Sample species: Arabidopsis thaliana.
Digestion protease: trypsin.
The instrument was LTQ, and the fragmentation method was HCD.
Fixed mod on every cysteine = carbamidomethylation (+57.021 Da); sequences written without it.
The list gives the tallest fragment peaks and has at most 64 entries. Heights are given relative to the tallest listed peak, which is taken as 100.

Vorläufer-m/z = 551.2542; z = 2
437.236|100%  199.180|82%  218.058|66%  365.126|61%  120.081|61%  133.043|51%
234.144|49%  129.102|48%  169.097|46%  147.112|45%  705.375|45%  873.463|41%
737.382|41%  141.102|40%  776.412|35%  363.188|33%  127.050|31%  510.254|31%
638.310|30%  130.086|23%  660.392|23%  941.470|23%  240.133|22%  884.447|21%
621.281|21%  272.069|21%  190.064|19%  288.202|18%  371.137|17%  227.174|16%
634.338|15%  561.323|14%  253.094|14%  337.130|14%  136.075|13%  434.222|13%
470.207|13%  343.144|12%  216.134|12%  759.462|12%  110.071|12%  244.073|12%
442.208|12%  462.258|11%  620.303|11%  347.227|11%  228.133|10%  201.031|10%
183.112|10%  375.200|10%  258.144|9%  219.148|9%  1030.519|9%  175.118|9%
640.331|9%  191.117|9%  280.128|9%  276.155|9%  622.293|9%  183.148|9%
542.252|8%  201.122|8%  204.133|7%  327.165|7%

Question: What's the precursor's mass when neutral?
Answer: Evaluating 2 × (m/z − 1.00728) gives 1100.494 Da.

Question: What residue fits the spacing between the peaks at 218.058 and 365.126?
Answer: Between the peaks lies a gap of 147.068, matching phenylalanine (F), for which the residue mass is 147.068.

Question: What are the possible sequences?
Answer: CGFVQFSEK
Chance of being right: 99%

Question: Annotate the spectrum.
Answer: 147.112 -> y1 | 276.155 -> y2 | 363.188 -> y3 | 510.254 -> y4 | 638.310 -> y5 | 737.382 -> y6 | 884.447 -> y7 | 941.470 -> y8 | 218.058 -> b2 | 365.126 -> b3 | 129.102 -> y1-18 | 130.086 -> y1-17 | 258.144 -> y2-18 | 620.303 -> y5-18 | 621.281 -> y5-17 | 133.043 -> a1 | 190.064 -> a2 | 337.130 -> a3 | 542.252 -> precursor-18^2 | 375.200 -> int(FVQ) | 120.081 -> Imm-F

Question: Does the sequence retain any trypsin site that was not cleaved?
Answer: Zero.

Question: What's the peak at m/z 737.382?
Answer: The peak at m/z 737.382 belongs to y6, i.e. the last 6 residues (VQFSEK), charge 1+.